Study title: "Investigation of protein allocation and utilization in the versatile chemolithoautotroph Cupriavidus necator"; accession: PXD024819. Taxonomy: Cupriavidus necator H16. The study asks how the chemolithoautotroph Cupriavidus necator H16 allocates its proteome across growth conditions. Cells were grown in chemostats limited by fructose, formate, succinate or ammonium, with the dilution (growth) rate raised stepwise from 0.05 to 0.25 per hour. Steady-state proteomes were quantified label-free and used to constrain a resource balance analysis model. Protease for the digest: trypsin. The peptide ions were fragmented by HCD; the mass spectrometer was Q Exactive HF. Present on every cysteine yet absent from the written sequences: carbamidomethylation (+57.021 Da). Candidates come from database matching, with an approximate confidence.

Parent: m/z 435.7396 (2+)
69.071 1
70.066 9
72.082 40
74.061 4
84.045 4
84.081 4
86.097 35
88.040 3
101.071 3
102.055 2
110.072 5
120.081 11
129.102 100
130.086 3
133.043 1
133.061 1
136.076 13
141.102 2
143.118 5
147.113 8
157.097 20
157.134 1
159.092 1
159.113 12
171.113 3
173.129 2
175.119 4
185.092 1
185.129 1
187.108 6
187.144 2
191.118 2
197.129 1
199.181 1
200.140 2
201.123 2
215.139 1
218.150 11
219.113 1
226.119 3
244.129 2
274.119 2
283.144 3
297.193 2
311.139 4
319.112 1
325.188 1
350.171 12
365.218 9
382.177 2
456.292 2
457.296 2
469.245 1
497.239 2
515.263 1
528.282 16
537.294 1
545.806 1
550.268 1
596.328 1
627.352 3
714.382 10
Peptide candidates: {"GVSVYFAK": "99%"}
PTMs: none; Elemental formula: C42H63N9O11; Calculated monoisotopic mass: 869.4647 Da; From protein: Amidase related to nicotinamidase (H16_B0623, Q0K3K4); Residues: 52-59; Species: Cupriavidus necator; Neutral mass: 869.465 Da; Stretches of unproven order: G1-V2
Fragment matches:
y(1) +K: 147.113
y(2) +A: 218.150
y(3) +F: 365.218
y(4) +Y: 528.282
y(5) +V: 627.352
y(6) +S: 714.382
b(2) +GV: 157.097
b(3) +S: 244.129
y(1)-NH3: 130.086
y(2)-H2O: 200.140
y(2)-NH3: 201.123
b(3)-H2O: 226.119
b(4)-H2O: 325.188
a(2): 129.102
VS-CO internal: 159.113
VS internal: 187.108
FA-CO internal: 191.118
FA internal: 219.113
YF-CO internal: 283.144
YF internal: 311.139
SVY internal: 350.171
YFA internal: 382.177
SVYF internal: 497.239
imm V: 72.082
imm K-NH3: 84.081
imm F: 120.081
imm Y: 136.076